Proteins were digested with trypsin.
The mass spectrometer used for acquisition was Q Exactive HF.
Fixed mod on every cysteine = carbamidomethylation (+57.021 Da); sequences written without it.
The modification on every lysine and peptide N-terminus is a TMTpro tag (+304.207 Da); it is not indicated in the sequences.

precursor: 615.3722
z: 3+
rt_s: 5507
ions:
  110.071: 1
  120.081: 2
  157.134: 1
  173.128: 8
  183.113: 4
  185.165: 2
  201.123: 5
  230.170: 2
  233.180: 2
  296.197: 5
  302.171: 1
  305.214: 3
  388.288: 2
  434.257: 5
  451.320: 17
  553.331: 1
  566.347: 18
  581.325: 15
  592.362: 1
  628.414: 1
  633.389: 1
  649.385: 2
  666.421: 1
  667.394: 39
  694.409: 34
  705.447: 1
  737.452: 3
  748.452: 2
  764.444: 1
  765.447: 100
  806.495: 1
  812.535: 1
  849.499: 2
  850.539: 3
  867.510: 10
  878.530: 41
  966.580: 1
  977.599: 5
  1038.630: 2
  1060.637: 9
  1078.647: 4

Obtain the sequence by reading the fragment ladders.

The precursor ion (m/z 615.3722, charge 3+) has a neutral mass of 1843.095 Da.

Reading from the C-terminal end, the y series starts at water plus a proton (19.018):
y1 451.320: +432.302 = K(+304.21)
y2 566.347: +115.027 = D
y3 667.394: +101.047 = T
y5 867.510: +200.116 = a gap consistent with L/I + S, or T + V
y6 966.580: +99.070 = V
End of the y ladder to MH+: 877.52 = a stretch that the mass alone does not identify

b series (read from the N-terminus; start 1.007, a proton):
b1 434.257: +433.250 = E with the terminal +304.21
b2 581.325: +147.068 = F
b3 694.409: +113.084 = L/I
b4 765.447: +71.038 = A
b5 878.530: +113.083 = L/I
b6 977.599: +99.069 = V
b7 1078.647: +101.048 = T

Joining the ladders at b 1078.647 and y 667.394: 99.07 = V

For the matched peptide, EFLALVTVTDK, the calculated mass is 1843.095 Da. Note that the steps do not separate L from I.

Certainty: 99%
Ions assigned:
765.45: b4
878.53: b5
667.39: y3
694.41: b3
566.35: y2
451.32: y1
581.33: b2
867.51: y5
1060.64: b7-H2O
173.13: VT-CO internal
201.12: VT internal
434.26: b1
977.60: b6
183.11: VT-H2O internal
1078.65: b7
305.21: intact tag
737.45: a4
850.54: a5
649.39: y3-H2O
120.08: F immonium
748.45: y4-H2O
849.50: y5-H2O
666.42: a3
966.58: y6
553.33: a2
302.17: TVT internal